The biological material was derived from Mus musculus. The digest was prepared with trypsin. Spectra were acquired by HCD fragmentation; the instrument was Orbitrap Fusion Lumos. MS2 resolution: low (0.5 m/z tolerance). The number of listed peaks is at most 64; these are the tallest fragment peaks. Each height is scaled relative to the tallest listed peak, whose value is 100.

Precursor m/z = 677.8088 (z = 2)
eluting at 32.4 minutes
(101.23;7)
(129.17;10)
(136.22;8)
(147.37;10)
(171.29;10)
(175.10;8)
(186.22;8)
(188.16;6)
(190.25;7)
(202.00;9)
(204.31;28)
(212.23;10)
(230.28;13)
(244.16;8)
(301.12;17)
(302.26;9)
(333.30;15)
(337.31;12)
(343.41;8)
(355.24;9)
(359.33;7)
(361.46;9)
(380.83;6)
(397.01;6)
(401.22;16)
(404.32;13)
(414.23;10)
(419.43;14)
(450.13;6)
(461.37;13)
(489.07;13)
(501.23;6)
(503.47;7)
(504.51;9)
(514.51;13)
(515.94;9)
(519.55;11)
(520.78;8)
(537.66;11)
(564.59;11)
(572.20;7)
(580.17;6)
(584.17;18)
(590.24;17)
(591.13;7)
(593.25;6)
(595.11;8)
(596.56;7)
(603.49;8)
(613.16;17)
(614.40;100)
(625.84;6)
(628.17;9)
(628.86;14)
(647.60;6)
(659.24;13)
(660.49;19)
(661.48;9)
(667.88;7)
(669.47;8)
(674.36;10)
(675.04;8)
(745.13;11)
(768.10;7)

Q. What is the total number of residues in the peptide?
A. Number of residues: 12.

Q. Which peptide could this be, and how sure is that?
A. IGQDSTYEQEGK - confident, 99%

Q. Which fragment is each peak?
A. 147.37 (y1), 204.31 (y2), 333.30 (y3), 461.37 (y4), 590.24 (y5), 171.29 (b2), 414.23 (b4), 501.23 (b5), 129.17 (y1-H2O), 186.22 (y2-H2O), 136.22 (immonium Y), 591.13 (y5 isotope)

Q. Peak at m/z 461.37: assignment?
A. m/z 461.37 is y4: the last 4 residues (QEGK), charge 1+.

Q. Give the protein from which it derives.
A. Metabotropic glutamate receptor 6 (Grm6, Q5NCH9), residues 383 to 394.

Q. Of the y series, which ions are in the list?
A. y1, y2, y3, y4 and y5.